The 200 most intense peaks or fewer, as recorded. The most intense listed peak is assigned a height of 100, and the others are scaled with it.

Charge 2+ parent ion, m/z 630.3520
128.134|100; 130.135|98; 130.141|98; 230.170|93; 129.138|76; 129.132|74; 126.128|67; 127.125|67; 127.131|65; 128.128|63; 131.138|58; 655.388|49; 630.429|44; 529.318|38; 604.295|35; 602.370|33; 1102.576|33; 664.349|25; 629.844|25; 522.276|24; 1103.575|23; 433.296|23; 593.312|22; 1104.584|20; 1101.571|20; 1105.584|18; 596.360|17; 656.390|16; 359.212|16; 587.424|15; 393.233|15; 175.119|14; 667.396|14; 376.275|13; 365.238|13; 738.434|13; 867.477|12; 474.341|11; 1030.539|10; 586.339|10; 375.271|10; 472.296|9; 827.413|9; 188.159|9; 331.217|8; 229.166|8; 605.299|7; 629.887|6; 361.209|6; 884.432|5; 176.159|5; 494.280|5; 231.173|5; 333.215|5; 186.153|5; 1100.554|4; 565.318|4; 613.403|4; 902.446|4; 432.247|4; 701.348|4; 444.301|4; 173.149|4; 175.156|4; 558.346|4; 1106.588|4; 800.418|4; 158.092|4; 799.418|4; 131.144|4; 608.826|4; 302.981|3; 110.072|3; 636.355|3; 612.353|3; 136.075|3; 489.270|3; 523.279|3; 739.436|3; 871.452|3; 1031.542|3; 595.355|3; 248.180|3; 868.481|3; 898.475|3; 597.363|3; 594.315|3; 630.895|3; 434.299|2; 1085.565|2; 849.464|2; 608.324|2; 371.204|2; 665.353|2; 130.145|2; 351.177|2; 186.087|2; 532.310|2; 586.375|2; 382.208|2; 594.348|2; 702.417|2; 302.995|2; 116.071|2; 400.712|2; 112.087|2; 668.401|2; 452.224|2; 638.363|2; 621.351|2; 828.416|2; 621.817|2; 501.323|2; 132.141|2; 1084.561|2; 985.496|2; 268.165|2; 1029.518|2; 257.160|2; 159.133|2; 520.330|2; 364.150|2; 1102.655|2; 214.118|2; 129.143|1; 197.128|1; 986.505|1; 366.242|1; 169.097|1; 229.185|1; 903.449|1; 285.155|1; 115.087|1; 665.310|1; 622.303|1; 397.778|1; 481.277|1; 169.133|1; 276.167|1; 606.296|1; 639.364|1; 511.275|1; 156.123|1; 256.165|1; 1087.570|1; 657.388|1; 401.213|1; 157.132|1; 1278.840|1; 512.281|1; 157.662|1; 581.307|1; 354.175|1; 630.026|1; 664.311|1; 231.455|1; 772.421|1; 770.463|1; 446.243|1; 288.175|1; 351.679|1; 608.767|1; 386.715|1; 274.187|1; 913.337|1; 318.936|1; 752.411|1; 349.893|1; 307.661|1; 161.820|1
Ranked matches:
#1 (+229.16)-YEAAYGK(+229.16) - 99%
Modified residues: a TMT 6/10/11-plex tag on the N-terminus and a TMT 6/10/11-plex tag on K7; Chemical formula: C53[13C]8H92N10[15N]2O16; Calculated monoisotopic mass: 1258.6963 Da; Precursor mass error: -5.5 ppm; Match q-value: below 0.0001; Stretches of unproven order: none
Fragment matches:
376.275  y1
433.296  y2
596.360  y3
667.396  y4
738.434  y5
867.477  y6
393.233  b1
522.276  b2
593.312  b3
664.349  b4
827.413  b5
884.432  b6
361.209  y5-NH3++
849.464  y6-H2O
365.238  a1
494.280  a2
565.318  a3
636.355  a4
799.418  a5
621.351  precursor-H2O++
136.075  immonium Y
230.170  whole tag
126.128  reporter ion
127.125  reporter ion
127.131  reporter ion
128.128  reporter ion
128.134  reporter ion
129.132  reporter ion
129.138  reporter ion
129.143  reporter ion
130.135  reporter ion
130.141  reporter ion
130.145  reporter ion
131.138  reporter ion
131.144  reporter ion
132.141  reporter ion iso1
231.173  whole tag iso1
366.242  a1 iso1
434.299  y2 iso1
523.279  b2 iso1
594.315  b3 iso1
597.363  y3 iso1
665.353  b4 iso1
668.401  y4 iso1
739.436  y5 iso1
800.418  a5 iso1
828.416  b5 iso1
868.481  y6 iso1

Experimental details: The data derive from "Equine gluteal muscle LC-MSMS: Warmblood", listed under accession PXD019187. Derived from Equus caballus. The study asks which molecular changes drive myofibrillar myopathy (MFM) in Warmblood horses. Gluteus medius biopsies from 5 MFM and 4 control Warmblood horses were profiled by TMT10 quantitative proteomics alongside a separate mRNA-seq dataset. Sample details: strain: Warmblood; material: gluteus medius muscle; mixed groups: myofibrillar myopathy and control horses in one TMT10 set; extract: RIPA buffer protein extract, tryptic peptides. Cleaved with trypsin. Acquired on Q Exactive HF.